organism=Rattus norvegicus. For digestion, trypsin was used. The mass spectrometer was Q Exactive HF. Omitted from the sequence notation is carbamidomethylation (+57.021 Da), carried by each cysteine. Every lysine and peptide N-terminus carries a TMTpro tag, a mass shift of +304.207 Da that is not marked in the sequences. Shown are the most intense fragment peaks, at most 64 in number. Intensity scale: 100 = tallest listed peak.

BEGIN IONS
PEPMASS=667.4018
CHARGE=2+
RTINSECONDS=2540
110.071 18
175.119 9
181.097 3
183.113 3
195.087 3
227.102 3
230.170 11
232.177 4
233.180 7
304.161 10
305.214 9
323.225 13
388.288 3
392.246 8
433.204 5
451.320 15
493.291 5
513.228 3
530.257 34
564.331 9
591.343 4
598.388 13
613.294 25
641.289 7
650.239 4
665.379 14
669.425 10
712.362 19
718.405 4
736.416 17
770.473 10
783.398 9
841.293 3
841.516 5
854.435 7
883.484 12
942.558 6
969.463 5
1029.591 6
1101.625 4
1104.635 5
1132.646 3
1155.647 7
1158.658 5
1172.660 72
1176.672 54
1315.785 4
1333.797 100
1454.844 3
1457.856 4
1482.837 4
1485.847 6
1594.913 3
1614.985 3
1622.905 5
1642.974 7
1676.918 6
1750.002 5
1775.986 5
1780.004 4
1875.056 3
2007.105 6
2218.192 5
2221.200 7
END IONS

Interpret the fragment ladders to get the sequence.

Since the precursor at m/z 667.4018 has charge 2+, its neutral mass is 1332.789 Da.

In the y series, reading runs from the C-terminus and begins at water plus a proton (19.018):
y1 451.320: +432.302 = K(+304.21)
y2 598.388: +147.068 = F
y3 669.425: +71.037 = A
y4 770.473: +101.048 = T
y5 841.516: +71.043 = A
y6 942.558: +101.042 = T
Final y -> MH+: 391.24 = S with the terminal +304.21

b ions, from the N-terminus, starting at a proton (1.007):
b1 392.246: +391.239 = S with the terminal +304.21
b2 493.291: +101.045 = T
b3 564.331: +71.040 = A
b4 665.379: +101.048 = T
b5 736.416: +71.037 = A
b6 883.484: +147.068 = F
Last b ion to MH+ minus water: 432.30 = K(+304.21)

The matching sequence is STATAFK, which has a calculated mass of 1332.790 Da.

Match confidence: 99%
Ion assignments: 305.21: intact tag | 392.25: b_1 | 451.32: y_1 | 493.29: b_2 | 564.33: b_3 | 598.39: y_2 | 665.38: b_4 | 669.43: y_3 | 718.41: b_5-H2O | 736.42: b_5 | 770.47: y_4 | 841.52: y_5 | 883.48: b_6 | 942.56: y_6 | 1333.80: precursor